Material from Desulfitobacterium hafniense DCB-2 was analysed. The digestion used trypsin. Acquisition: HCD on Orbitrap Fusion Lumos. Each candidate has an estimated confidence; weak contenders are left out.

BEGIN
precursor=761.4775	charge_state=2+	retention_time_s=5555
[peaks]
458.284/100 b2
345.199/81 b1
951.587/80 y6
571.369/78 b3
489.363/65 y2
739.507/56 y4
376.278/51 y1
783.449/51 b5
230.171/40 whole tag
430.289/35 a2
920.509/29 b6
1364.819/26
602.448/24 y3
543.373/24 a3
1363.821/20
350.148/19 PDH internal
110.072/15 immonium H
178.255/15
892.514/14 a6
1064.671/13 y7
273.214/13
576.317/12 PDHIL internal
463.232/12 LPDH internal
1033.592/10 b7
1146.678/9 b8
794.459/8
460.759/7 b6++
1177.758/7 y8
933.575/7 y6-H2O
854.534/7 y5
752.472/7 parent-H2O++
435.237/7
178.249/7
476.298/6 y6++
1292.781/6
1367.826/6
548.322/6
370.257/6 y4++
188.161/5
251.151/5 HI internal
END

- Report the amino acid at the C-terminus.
  The residue is lysine (K).

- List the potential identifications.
  (tmt)-DLLPDHILK(tmt) (99%)

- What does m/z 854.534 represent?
  What appears at m/z 854.534 is y5, namely the last 5 residues (DHILK), charge 1+.

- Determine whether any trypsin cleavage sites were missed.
  Zero.

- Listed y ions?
  y1, y2, y3, y4, y5, y6, y7 and y8.

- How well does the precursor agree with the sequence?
  Computed m/z 761.4739, giving +4.8 ppm error.